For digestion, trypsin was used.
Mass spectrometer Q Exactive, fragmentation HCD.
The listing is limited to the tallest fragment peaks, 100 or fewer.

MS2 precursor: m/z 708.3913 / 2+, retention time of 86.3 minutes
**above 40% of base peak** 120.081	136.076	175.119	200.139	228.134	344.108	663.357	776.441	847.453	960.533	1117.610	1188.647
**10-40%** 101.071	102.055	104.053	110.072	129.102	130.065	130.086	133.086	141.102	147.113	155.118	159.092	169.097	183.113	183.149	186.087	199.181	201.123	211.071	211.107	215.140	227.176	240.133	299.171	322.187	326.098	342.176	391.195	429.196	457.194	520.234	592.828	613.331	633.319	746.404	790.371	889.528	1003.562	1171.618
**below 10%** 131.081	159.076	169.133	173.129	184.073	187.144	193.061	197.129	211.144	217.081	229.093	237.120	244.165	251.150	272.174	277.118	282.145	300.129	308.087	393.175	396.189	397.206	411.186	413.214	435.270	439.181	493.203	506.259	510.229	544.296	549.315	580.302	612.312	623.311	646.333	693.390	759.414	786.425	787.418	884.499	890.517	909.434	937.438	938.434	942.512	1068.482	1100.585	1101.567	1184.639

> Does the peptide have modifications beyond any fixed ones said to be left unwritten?
No, none to report.

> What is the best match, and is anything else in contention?
NLANNLLNNLFR, firm

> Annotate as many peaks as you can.
175.119 = y1 | 322.187 = y2 | 435.270 = y3 | 549.315 = y4 | 663.357 = y5 | 776.441 = y6 | 889.528 = y7 | 1003.562 = y8 | 1117.610 = y9 | 1188.647 = y10 | 228.134 = b2 | 299.171 = b3 | 413.214 = b4 | 646.333 = y5-NH3 | 759.414 = y6-NH3 | 1100.585 = y9-NH3 | 1171.618 = y10-NH3 | 211.107 = b2-NH3 | 282.145 = b3-NH3 | 396.189 = b4-NH3 | 510.229 = b5-NH3 | 623.311 = b6-NH3 | 200.139 = a2 | 300.129 = ANN internal | 342.176 = NNL internal | 120.081 = imm F

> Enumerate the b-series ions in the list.
b2, b3 and b4.